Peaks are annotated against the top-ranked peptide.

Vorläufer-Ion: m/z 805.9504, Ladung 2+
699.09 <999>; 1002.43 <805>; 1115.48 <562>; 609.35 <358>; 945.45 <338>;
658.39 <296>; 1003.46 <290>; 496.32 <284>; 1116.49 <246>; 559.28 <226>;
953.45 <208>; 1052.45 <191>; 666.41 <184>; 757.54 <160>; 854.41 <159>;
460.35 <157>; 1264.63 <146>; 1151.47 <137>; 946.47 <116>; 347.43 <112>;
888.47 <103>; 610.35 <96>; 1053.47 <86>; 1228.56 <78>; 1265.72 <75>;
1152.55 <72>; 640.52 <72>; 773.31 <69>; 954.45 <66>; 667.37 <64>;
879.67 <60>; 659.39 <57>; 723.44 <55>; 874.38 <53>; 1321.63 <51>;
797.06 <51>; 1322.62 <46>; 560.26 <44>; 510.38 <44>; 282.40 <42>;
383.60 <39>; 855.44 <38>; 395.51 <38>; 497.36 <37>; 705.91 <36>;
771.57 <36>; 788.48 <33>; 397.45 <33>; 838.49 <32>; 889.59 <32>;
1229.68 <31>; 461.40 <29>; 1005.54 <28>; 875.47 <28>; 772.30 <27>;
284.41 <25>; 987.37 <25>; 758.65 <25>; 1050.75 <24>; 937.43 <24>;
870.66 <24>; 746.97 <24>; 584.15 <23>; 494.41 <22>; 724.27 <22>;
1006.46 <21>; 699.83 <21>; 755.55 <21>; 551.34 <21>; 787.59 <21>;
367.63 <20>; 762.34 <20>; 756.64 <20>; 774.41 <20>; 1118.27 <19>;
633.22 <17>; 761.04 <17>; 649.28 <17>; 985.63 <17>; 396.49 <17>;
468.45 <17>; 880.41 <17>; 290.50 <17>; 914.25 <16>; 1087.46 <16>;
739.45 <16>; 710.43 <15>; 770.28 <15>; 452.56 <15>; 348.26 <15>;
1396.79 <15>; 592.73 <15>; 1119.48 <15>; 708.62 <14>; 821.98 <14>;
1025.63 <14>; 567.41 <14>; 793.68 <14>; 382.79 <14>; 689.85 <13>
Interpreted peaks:
347.43  y3 +GDR
460.35  y4 +I
559.28  y5 +V
658.39  y6 +V
757.54  y7 +V
888.47  y8 +M
945.45  y9 +G
1002.43  y10 +G
1115.48  y11 +I
1228.56  y12 +I
699.09  y14++ +PA
496.32  b5
609.35  b6 +I
666.41  b7 +G
723.44  b8 +G
854.41  b9 +M
953.45  b10 +V
1052.45  b11 +V
1151.47  b12 +V
1264.63  b13 +I
1321.63  b14 +G
461.40  y4 iso1
497.36  b5 iso1
560.26  y5 iso1
610.35  b6 iso1
659.39  y6 iso1
667.37  b7 iso1
724.27  b8 iso1
758.65  y7 iso1
855.44  b9 iso1
889.59  y8 iso1
946.47  y9 iso1
954.45  b10 iso1
1003.46  y10 iso1
1053.47  b11 iso1
1116.49  y11 iso1
1152.55  b12 iso1
1229.68  y12 iso1
1265.72  b13 iso1
1322.62  b14 iso1
First choice: VDPAIIGGMVVVIGDR
Est. probability: 99%
Mods: none | Molecular formula: C71H123N19O21S | Theoretical neutral mass: 1609.8862 Da | Precursor mass error: +0.1 ppm | Explained intensity: 82% | Source protein: Oligomycin sensitivity conferral protein (BEMITA_LOCUS4477, A0A9P0A8A5)

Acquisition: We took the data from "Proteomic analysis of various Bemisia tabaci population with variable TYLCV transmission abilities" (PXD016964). The analysed material came from Bemisia tabaci. Conditions of this sample: material: whole adult insects; medium: cotton seedlings. The proteins were cleaved with trypsin. Tandem mass spectra were obtained on LTQ Orbitrap Velos. Fragments were measured at unit resolution, so match them within 0.5 m/z.